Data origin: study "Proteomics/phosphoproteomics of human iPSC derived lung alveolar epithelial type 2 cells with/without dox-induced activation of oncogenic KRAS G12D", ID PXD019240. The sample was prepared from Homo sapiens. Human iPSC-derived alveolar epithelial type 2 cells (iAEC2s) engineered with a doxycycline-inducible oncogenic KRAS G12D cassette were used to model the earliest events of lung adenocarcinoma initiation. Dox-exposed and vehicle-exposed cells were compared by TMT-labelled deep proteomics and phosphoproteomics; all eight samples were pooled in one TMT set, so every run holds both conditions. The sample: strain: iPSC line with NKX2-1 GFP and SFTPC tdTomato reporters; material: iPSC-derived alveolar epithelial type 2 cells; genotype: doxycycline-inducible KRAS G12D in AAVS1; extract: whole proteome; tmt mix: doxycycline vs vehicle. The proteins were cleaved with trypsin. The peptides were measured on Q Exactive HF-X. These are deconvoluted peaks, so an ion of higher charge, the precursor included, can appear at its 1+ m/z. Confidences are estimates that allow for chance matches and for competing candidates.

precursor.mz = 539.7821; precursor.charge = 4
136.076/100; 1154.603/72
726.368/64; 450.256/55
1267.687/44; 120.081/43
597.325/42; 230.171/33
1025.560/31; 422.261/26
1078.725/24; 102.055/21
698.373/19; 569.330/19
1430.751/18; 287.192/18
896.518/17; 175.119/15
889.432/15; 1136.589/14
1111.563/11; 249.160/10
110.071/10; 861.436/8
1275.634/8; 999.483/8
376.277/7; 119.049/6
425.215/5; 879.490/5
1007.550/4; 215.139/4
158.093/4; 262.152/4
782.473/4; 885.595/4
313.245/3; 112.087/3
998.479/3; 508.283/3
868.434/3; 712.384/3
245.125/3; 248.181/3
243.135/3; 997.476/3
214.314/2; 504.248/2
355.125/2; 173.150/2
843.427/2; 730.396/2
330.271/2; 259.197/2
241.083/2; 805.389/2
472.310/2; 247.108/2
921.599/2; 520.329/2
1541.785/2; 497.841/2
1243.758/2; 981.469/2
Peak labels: 102.06 -> E immonium | 112.09 -> R-NH3 immonium | 120.08 -> F immonium | 136.08 -> Y immonium | 158.09 -> y1-NH3 | 175.12 -> y1 | 215.14 -> int IE-CO | 230.17 -> tag ion | 243.14 -> int IE | 245.13 -> y2-NH3 | 259.20 -> a1 | 262.15 -> y2 | 287.19 -> b1 | 422.26 -> a2 | 425.22 -> y3 | 450.26 -> b2 | 472.31 -> int NK(+229.16) | 569.33 -> a3 | 597.33 -> b3 | 698.37 -> a4 | 726.37 -> b4 | 730.40 -> int EENK(+229.16) | 782.47 -> y4 | 861.44 -> a5 | 879.49 -> y5-NH3 | 889.43 -> b5 | 896.52 -> y5 | 1007.55 -> y6-H2O | 1025.56 -> y6 | 1136.59 -> y7-H2O | 1154.60 -> y7 | 1267.69 -> y8 | 1430.75 -> y9 | 1541.79 -> y10-H2O
Rank 1: (+229.16)-GYFEYIEENK(+229.16)YSR, 99%
PTMs: a TMT 6/10/11-plex tag on the N-terminus and a TMT 6/10/11-plex tag on K10
Calculated mass: 2155.0992 Da
Precursor error: +0.1 ppm
Explained intensity: 84%
Bonds covered: 12 of 12
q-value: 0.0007
From protein: Heterogeneous nuclear ribonucleoprotein U (HNRNPU, Q00839)
Residues: 256-268